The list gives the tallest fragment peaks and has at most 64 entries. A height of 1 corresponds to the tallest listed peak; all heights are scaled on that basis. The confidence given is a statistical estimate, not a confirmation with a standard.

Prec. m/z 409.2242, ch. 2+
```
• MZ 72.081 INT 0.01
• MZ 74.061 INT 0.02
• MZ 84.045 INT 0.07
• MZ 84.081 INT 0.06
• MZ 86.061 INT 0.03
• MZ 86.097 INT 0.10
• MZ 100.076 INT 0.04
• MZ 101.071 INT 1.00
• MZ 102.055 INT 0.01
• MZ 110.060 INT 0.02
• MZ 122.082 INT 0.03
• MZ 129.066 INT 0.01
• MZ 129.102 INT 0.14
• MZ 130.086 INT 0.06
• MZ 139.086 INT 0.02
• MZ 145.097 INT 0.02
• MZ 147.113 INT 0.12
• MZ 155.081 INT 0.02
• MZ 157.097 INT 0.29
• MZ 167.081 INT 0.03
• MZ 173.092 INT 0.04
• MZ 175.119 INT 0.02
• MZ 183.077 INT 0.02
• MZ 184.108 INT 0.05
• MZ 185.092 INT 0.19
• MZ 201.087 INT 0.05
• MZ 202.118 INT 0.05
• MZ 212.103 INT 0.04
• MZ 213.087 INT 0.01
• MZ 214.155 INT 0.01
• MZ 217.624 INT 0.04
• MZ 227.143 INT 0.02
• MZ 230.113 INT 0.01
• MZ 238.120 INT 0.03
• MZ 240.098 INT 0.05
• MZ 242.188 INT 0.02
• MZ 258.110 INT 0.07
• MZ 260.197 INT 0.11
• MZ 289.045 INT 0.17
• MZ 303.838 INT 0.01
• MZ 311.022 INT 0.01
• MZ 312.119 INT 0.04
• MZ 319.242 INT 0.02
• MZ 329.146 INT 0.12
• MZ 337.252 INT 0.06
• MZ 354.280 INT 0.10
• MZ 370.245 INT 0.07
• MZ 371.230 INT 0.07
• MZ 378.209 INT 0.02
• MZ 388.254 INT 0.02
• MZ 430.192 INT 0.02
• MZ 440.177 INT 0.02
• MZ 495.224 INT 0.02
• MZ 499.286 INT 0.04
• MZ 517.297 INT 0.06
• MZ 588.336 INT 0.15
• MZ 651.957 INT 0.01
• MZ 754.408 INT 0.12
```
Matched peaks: 101.071 -> a1 | 588.336 -> y5 | 129.102 -> y1-H2O | 329.146 -> int. AEQ | 147.113 -> y1 | 260.197 -> y2 | 86.097 -> Imm-L/I | 371.230 -> y3-NH3 | 84.045 -> Imm-E-H2O | 258.110 -> int. EQ | 370.245 -> y3-H2O | 130.086 -> y1-NH3 | 517.297 -> y4 | 84.081 -> Imm-K-NH3 | 201.087 -> int. AE | 240.098 -> int. EQ-H2O | 202.118 -> a2 | 499.286 -> y4-H2O | 173.092 -> int. TA | 212.103 -> b2-H2O | 388.254 -> y3 | 155.081 -> int. TA-H2O | 430.192 -> b4 | 145.097 -> int. TA-CO | 74.061 -> Imm-T | 183.077 -> int. AE-H2O | 242.188 -> y2-H2O | 102.055 -> Imm-E | 230.113 -> b2 | 129.066 -> b1
Sequence: (+57.02)-ATAEQLK
Chance of being right: 0.90
Alternative assignments: none found
Molecular formula: C34H60N10O13
Backbone bonds with an ion: 6 of 6
Precursor neutral mass: 816.434 Da
Order not shown by the fragments: none

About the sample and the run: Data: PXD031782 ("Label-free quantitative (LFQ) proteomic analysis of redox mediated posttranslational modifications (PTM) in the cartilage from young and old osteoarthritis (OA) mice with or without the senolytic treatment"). Sample species: Mus musculus. Recorded for this sample: strain: C57BL/6; material: knee joint cartilage; health: osteoarthritis (anterior cruciate ligament transection). Proteolysis was carried out with trypsin. Data were collected on Q Exactive HF.